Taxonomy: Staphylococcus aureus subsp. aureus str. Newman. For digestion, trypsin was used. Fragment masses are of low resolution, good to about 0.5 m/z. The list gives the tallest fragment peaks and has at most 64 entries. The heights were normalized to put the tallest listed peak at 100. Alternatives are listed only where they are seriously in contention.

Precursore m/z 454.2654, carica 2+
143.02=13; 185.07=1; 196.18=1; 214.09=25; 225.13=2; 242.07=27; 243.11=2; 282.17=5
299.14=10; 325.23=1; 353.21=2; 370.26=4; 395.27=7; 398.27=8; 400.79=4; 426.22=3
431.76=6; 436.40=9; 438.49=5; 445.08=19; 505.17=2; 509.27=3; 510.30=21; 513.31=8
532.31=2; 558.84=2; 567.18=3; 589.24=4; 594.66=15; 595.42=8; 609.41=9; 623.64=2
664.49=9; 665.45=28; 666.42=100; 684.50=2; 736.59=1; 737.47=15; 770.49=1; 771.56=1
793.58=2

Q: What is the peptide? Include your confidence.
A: QLPVVEGR(+10)
Estimated probability: 90%

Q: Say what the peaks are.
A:
214.09 → a2
242.07 → y2 or b2
438.49 → b4
445.08 → parent-H2O^2
666.42 → y6

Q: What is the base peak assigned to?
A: The ion at m/z 666.42 is y6, corresponding to the last 6 residues (PVVEGR), charge 1+.

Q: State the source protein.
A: Putative DNA primase-phage associated (BN1321_330049, A0A0U1MQK2), residues 376 to 383.

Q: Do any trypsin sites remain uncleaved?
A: No, none.